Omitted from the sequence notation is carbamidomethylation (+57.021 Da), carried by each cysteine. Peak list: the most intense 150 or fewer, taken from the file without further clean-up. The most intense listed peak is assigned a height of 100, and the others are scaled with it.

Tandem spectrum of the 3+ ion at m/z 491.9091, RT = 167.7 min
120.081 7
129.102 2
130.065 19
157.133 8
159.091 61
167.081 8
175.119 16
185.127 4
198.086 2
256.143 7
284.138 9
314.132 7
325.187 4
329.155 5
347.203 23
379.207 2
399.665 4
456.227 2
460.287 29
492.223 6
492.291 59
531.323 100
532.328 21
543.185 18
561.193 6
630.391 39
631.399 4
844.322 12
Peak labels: 157.13: internal AI-CO; 159.09: imm(W); 175.12: y1; 185.13: internal AI; 256.14: internal PW-CO; 284.14: internal PW; 347.20: y3; 460.29: y4; 531.32: y5; 532.33: y5 13C; 543.19: b5-H2O; 561.19: b5; 630.39: y6; 631.40: y6 13C; 844.32: b7
Assignment: QMGEDPWVAITAR
How sure: 0.99
Competing matches: none close
Formula: C64H100N18O20S
Precursor error: -1.8 ppm
Explained intensity: 74%
Backbone bonds with an ion: 6 of 12
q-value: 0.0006
From protein: 30S ribosomal protein S1 (rpsA, Q88M03)
Taxon: Pseudomonas putida
Neutral mass: 1472.705 Da

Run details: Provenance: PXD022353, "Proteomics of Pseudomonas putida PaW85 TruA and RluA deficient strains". Organism(s): Pseudomonas putida KT2440. Sample conditions: strain: PaW85 (KT2440 isogenic); material: whole cells; genotype: rluA deletion; medium: M9 glucose + casamino acids; time: mid-log phase. Enzyme used for proteolysis: trypsin. The mass spectrometer used for acquisition was LTQ Orbitrap XL.